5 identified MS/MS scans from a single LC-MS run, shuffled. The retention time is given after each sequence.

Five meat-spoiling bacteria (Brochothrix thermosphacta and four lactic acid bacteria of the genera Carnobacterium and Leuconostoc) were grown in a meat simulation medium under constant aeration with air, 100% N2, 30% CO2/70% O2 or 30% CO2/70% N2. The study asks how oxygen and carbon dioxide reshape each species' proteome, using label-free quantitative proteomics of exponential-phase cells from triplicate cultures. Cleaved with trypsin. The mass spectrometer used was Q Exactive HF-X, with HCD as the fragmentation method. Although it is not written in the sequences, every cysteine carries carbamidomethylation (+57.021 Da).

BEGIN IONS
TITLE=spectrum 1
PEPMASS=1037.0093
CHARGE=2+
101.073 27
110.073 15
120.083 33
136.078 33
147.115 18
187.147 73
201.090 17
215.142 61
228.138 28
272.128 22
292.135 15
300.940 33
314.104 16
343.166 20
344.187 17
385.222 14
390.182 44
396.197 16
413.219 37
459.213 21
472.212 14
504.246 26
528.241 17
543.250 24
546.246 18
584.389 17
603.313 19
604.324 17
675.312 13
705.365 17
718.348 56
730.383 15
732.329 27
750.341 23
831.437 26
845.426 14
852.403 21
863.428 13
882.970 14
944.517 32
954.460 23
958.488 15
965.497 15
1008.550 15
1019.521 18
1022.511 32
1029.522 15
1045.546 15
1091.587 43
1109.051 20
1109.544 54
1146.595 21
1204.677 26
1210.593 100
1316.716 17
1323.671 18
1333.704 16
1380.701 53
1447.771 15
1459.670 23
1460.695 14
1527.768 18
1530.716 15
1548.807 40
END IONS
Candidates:
1. TLEDSFGITSGLM(+15.99)TTIHAY, probability 99%
Peak assignments: y11+ = 1210.593 | a2+ = 187.147 | b2+ = 215.142 | y10+ = 1109.544 | y13+ = 1380.701 | y3+ = 390.182 | imm. Y = 136.078 | imm. F = 120.083 | y9+ = 1022.511 | b7-H2O+ = 732.329 | b7+ = 750.341 | y11-CH4SO+ = 1146.595 | b4+ = 459.213 | y7+ = 852.403 | y12+ = 1323.671 | y14+ = 1527.768 | b5+ = 546.246 | b3+ = 344.187 | y6+ = 705.365 | b5-H2O+ = 528.241 | imm. H = 110.073 | internal SFG = 292.135 | y8+ = 965.497 | y10-CH4SO+ = 1045.546 | b8+ = 863.428 | b6-H2O+ = 675.312
tR = 58.6 min

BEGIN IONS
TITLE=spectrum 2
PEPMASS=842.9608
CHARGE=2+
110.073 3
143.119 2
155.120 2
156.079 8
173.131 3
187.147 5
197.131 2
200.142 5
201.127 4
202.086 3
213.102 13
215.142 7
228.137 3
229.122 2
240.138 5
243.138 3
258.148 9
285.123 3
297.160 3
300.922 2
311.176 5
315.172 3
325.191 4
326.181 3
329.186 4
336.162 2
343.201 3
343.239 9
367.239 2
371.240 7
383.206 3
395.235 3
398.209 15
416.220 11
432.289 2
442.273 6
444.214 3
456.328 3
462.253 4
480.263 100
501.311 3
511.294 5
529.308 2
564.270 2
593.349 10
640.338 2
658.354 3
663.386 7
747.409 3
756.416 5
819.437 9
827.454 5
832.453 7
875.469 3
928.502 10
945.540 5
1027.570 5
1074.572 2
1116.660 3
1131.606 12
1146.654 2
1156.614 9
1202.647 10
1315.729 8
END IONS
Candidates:
1. LTNSIEVTAYIPGIGH, probability 99%
Peak assignments: y5+ = 480.263 | b4-H2O+ = 398.209 | y2+ = 213.102 | b4+ = 416.220 | y9+ = 928.502 | y6+ = 593.349 | y11+ = 1156.614 | y1+ = 156.079 | b2+ = 215.142 | b5-H2O+ = 511.294 | y7+ = 756.416 | y8+ = 827.454 | y10+ = 1027.570 | b3-H2O+ = 311.176 | a2+ = 187.147 | internal SI = 201.127 | b3+ = 329.186 | internal PGIG = 325.191 | internal NS = 202.086 | a5+ = 501.311 | internal NSIE = 444.214 | internal SI-CO = 173.131 | internal NSI = 315.172 | imm. H = 110.073 | internal IE = 243.138 | y4+ = 383.206 | internal NSI-H2O = 297.160 | internal GIG = 228.137 | b6+ = 658.354 | b5+ = 529.308 | b2-H2O+ = 197.131 | b6-H2O+ = 640.338 | internal TAY = 336.162 | internal EV = 229.122
tR = 57.6 min

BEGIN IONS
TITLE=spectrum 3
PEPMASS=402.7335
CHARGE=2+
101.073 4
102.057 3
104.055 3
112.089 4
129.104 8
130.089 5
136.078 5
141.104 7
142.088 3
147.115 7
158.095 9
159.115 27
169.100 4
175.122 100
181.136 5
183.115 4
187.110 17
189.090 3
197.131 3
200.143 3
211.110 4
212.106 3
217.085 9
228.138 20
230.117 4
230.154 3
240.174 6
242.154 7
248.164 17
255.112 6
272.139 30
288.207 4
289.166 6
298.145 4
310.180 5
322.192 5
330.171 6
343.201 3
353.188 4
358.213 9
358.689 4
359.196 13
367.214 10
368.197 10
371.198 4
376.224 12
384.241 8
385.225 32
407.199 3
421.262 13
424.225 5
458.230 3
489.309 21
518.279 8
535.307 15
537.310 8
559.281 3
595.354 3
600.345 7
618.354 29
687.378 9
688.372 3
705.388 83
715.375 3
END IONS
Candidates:
1. VSEIQTK, probability 99%
Peak assignments: y6+ = 705.388 | y5+ = 618.354 | a2+ = 159.115 | y4+ = 489.309 | y2+ = 248.164 | b2+ = 187.110 | y3-NH3+ = 359.196 | y3+ = 376.224 | y6-H2O+ = 687.378 | y3-H2O+ = 358.213 | y1-H2O+ = 129.104 | y1+ = 147.115 | y5-H2O+ = 600.345 | internal SEI = 330.171 | y1-NH3+ = 130.089 | imm. Q = 101.073 | b2-H2O+ = 169.100 | internal EIQ-H2O = 353.188 | b3-H2O+ = 298.145 | internal EIQ = 371.198 | y2-H2O+ = 230.154 | imm. E = 102.057 | internal SEIQ = 458.230 | internal IQT = 343.201
tR = 38.6 min

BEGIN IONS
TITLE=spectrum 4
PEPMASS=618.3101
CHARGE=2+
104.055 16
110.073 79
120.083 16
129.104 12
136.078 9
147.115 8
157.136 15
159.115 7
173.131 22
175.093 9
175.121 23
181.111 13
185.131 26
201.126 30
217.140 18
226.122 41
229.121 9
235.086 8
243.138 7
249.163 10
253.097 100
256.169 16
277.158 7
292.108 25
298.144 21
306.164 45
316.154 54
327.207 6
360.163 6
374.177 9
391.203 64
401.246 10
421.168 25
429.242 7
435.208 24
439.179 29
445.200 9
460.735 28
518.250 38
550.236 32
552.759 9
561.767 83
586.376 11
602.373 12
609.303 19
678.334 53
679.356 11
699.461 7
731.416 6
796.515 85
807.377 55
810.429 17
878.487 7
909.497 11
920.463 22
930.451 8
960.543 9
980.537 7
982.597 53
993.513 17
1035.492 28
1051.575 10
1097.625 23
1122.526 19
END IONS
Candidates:
1. LSDLEKDEMR, probability 99%
Peak assignments: y9++ = 561.767 | y6+ = 807.377 | b3+ = 316.154 | y5+ = 678.334 | y2+ = 306.164 | y8++ = 518.250 | y4+ = 550.236 | b2+ = 201.126 | y8+ = 1035.492 | y7++ = 460.735 | y3+ = 435.208 | y1+ = 175.121 | a2+ = 173.131 | y7+ = 920.463 | b3-H2O+ = 298.144 | y9+ = 1122.526 | prec-H2O++ = 609.303 | imm. M = 104.055 | a4+ = 401.246 | y9-H2O++ = 552.759 | internal SDLE = 445.200 | internal DL = 229.121 | b8+ = 930.451 | internal LE = 243.138 | b4+ = 429.242
tR = 52.3 min

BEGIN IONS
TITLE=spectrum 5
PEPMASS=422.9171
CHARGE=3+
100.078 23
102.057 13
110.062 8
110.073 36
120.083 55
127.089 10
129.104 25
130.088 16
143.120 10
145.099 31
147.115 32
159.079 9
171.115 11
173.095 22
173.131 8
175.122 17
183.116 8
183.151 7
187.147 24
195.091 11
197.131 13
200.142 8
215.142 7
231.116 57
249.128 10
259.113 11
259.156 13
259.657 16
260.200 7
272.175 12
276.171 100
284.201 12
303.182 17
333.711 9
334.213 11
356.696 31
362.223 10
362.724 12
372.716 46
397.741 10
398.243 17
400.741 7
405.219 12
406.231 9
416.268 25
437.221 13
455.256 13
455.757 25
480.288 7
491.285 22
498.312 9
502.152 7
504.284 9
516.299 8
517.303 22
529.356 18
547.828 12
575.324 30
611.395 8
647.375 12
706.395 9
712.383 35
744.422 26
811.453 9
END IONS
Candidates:
1. ATLGLVHAIDTR, probability 99%
Peak assignments: y2+ = 276.171 | imm. H = 110.073 | y6+ = 712.383 | y6++ = 356.696 | a2+ = 145.099 | y5+ = 575.324 | y9++ = 491.285 | b2+ = 173.095 | y1+ = 175.122 | internal HAID = 437.221 | internal LGL = 284.201 | y10++ = 547.828 | y7+ = 811.453 | y7++ = 406.231 | y4+ = 504.284
tR = 44.0 min